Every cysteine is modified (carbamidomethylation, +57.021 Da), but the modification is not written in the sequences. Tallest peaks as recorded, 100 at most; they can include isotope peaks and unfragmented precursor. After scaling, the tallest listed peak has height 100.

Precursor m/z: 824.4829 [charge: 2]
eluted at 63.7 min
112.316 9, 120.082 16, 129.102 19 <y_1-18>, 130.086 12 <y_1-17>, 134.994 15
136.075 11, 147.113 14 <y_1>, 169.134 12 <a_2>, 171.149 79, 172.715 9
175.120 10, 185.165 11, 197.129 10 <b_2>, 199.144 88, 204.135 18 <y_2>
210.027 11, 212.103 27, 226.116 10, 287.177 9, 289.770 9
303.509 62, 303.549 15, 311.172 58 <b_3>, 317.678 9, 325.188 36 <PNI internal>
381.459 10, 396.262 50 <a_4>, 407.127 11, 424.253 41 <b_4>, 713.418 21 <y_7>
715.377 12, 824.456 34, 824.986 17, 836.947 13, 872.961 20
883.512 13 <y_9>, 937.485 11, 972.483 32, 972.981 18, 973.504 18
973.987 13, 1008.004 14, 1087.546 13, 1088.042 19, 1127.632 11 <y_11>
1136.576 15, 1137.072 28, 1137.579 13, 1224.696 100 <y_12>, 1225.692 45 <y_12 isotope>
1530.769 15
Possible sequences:
#1 VPNIPMLGLPAEIVGK	99%
Mods: none
Molecular formula: C76H130N18O20S
Mass error: +5.0 ppm
Matched intensity: 39%
Bonds covered: 8 of 15
Source protein: Lipoprotein (KB449_30615, A0ABT6TSZ1)
Location: 125-140
Precursor neutral mass: 1646.951 Da
Residues the ladder does not order: V1-P2, M6-L7, G8-L9, P10-V14

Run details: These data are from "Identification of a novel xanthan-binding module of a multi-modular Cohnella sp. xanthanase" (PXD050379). Species: Cohnella sp. Sample conditions: strain: 56 VKM B-36720; genome: JAZDQE000000000; material: culture supernatant (secretome); extract: in-gel tryptic digest. The proteins underwent trypsin digestion. Instrument = Q Exactive HF; fragmentation = HCD.